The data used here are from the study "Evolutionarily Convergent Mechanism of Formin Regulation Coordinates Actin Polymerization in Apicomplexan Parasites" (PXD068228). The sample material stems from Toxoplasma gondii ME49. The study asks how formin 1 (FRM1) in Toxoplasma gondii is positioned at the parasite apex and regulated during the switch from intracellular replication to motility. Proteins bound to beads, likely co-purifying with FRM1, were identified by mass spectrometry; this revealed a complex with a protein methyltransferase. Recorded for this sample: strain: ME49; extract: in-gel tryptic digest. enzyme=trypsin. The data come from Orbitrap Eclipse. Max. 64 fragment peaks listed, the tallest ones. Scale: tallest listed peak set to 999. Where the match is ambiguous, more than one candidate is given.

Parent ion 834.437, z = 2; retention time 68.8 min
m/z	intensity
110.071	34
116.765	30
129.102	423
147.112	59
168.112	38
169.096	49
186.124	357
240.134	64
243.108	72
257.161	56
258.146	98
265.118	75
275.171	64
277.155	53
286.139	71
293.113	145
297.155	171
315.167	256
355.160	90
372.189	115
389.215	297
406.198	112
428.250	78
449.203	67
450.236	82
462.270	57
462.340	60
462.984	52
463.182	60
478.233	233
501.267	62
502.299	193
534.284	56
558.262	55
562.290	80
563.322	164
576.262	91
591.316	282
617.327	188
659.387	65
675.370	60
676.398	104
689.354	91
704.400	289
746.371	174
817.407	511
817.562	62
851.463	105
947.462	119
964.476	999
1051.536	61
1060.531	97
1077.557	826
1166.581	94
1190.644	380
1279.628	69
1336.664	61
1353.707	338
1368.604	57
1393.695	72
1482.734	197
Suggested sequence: GKEYLLFAEDINQK - very high, 99%
Molecular formula: C76H118N18O24; Calculated mass: 1666.8566 Da; Intensity explained: 83%; Bonds covered: 12 of 13; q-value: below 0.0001; Order not shown by the fragments: G1-K2
Labelled peaks: 129.102 y1-H2O, 147.112 y1, 168.112 b2-H2O, 169.096 b2-NH3, 186.124 b2, 243.108 internal NQ, 257.161 y2-H2O, 258.146 y2-NH3, 265.118 internal EY-CO, 275.171 y2, 277.155 internal YL, 293.113 internal EY, 297.155 b3-H2O, 315.167 b3, 372.189 y3-NH3, 389.215 y3, 406.198 internal EYL, 450.236 a4, 463.182 internal FAED, 478.233 b4, 502.299 y4, 563.322 a5, 591.316 b5, 617.327 y5, 704.400 b6, 746.371 y6, 817.407 y7, 851.463 b7, 964.476 y8, 1051.536 b9, 1060.531 y9-NH3, 1077.557 y9, 1166.581 b10, 1190.644 y10, 1336.664 y11-NH3, 1353.707 y11, 1393.695 b12, 1482.734 y12